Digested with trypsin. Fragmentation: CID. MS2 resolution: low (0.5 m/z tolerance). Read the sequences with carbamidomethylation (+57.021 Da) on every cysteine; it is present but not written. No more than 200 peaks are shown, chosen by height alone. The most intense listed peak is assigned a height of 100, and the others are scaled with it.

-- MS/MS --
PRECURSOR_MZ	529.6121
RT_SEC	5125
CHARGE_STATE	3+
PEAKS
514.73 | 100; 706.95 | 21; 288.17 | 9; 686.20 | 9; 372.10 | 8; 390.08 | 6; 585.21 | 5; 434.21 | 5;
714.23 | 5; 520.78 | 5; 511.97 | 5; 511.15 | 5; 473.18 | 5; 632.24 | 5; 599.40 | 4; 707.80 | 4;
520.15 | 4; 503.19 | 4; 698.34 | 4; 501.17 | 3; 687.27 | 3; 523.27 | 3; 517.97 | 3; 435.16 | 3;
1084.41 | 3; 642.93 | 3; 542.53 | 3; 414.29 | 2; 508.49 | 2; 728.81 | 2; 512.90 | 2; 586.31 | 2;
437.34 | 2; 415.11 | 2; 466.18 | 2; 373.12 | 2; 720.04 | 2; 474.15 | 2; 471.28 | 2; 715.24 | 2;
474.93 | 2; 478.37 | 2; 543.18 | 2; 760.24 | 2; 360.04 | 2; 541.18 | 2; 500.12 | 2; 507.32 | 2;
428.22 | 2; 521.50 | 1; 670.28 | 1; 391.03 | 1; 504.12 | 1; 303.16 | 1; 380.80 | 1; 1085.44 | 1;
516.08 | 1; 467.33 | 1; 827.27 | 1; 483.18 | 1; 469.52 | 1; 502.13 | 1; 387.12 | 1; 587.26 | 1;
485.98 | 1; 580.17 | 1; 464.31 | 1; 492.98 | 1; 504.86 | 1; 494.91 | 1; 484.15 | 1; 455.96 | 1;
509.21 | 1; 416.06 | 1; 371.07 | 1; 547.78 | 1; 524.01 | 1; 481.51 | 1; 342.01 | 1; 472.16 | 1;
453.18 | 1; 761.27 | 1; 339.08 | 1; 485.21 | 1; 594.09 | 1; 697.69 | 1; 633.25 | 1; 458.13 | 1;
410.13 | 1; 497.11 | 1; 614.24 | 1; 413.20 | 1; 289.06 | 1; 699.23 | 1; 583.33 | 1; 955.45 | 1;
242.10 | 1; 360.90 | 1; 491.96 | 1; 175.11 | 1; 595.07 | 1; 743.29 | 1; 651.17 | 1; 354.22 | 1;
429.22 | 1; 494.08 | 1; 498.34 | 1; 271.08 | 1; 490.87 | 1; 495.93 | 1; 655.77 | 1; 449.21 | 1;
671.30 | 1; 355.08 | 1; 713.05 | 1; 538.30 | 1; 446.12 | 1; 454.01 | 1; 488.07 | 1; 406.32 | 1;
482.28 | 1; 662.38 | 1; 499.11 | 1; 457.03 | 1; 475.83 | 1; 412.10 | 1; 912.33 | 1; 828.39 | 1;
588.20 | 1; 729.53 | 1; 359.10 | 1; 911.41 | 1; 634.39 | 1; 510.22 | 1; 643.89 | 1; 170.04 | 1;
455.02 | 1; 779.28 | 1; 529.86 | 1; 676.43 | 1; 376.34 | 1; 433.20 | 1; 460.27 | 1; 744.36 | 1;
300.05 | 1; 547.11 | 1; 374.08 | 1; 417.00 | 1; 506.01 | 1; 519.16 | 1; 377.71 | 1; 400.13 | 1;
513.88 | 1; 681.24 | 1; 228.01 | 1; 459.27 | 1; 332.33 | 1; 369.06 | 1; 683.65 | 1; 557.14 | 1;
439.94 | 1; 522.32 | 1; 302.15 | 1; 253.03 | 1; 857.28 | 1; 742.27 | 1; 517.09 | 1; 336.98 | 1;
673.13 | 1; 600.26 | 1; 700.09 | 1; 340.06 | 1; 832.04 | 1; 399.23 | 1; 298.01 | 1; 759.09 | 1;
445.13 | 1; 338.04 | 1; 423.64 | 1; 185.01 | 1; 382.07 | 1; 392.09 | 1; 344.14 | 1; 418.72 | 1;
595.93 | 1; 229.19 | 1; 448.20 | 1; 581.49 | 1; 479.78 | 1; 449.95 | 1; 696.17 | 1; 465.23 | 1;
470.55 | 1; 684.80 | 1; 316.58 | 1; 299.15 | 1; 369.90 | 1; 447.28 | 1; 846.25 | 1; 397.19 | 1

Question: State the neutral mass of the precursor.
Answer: 1585.814 Da, found by subtracting 1.00728 from the m/z and multiplying the difference by 3.

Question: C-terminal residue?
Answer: R, that is, arginine.

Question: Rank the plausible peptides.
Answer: M(ox)GPILGELQELSQR [very high, 99%]

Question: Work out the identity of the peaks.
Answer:
y3: 390.08
y4: 503.19
y5: 632.24
y7++: 437.34
b4: 415.11
b6: 585.21
b7: 714.23
b8++: 414.29
b10: 1084.41
b11++: 599.40
b12++: 642.93
b13++: 706.95
y3-H2O: 372.10
a7: 686.20
y3 isotope: 391.03
y4 isotope: 504.12
b6 isotope: 586.31
y5 isotope: 633.25
b7 isotope: 715.24
b10 isotope: 1085.44